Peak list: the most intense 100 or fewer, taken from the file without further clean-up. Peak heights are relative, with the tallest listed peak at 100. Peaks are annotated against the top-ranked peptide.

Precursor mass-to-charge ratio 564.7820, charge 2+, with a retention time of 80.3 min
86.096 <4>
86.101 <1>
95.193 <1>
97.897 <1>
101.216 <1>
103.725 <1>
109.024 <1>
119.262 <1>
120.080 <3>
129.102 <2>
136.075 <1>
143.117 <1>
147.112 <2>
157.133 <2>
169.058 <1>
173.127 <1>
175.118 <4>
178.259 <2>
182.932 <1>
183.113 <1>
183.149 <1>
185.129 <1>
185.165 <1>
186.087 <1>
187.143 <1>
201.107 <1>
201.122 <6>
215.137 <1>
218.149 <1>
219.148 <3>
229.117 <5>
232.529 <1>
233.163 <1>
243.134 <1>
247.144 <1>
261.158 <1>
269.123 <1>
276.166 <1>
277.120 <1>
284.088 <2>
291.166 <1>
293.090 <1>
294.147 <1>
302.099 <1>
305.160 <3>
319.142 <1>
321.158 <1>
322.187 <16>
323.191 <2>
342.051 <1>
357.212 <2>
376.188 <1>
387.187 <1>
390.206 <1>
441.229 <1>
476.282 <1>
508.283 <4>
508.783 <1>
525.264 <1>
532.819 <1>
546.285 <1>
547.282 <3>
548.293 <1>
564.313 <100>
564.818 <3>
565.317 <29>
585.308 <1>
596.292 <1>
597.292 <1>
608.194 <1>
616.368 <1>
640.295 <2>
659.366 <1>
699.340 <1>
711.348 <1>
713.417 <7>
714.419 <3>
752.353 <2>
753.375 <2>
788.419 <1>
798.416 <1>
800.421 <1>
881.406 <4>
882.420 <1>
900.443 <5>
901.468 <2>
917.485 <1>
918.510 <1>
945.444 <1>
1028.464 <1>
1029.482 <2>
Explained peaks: 147.112 is y1, 525.264 is y4, 640.295 is y5, 753.375 is y6, 900.443 is y7, 1029.482 is y8, 229.117 is b2, 376.188 is b3, 881.406 is b7, 129.102 is y1-H2O, 201.122 is a2, 86.096 is Imm-L/I, 120.080 is Imm-F, 136.075 is Imm-Y
Top candidate: VEFLDNYTK, probability 99%
Chemical formula: C52H77N11O17
Theoretical neutral mass: 1127.5499 Da
Mass error: -0.4 ppm
Backbone bonds with an ion: 7 of 8
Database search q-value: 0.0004
Measured neutral mass: 1127.549 Da
Stretches of unproven order: N6-Y7

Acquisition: Protease: trypsin. Fragmentation by HCD.